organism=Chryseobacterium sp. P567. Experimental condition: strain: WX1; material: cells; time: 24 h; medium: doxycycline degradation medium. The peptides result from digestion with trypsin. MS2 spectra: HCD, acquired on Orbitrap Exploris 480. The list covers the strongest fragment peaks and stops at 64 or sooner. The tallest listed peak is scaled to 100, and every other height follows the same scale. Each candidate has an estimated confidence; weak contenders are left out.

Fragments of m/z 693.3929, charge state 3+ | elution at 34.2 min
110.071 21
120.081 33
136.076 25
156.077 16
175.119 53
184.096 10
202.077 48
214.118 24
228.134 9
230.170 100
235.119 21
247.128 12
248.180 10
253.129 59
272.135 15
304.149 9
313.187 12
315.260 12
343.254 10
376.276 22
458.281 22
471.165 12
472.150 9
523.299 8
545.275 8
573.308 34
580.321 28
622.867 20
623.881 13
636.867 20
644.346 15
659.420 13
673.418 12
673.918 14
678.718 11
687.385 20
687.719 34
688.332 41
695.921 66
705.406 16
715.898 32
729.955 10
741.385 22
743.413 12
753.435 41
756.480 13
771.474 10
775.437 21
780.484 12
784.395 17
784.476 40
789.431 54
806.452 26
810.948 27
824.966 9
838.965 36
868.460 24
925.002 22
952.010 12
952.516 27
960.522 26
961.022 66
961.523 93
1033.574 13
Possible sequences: {"(+229.16)-IDDDK(+229.16)NITGFVINR": "99%"}
Chemical formula: C86[13C]8H154N22[15N]2O28 | Theoretical neutral mass: 2077.1573 Da | Matched intensity: 48% | Observed mass: 2077.157 Da | Residues whose order the peaks leave open: I12-N13
Fragment annotation: 175.119 y1; 705.406 y6; 806.452 y7; 1033.574 y9; 695.921 y10^2; 753.435 y11^2; 810.948 y12^2; 868.460 y13^2; 343.254 b1; 458.281 b2; 573.308 b3; 688.332 b4; 523.299 b5^2; 580.321 b6^2; 636.867 b7^2; 687.385 b8^2; 715.898 b9^2; 789.431 b10^2; 838.965 b11^2; 272.135 y2-NH3; 315.260 a1; 687.719 precursor-NH3^3; 228.134 int NI; 120.081 imm(F); 230.170 tag ion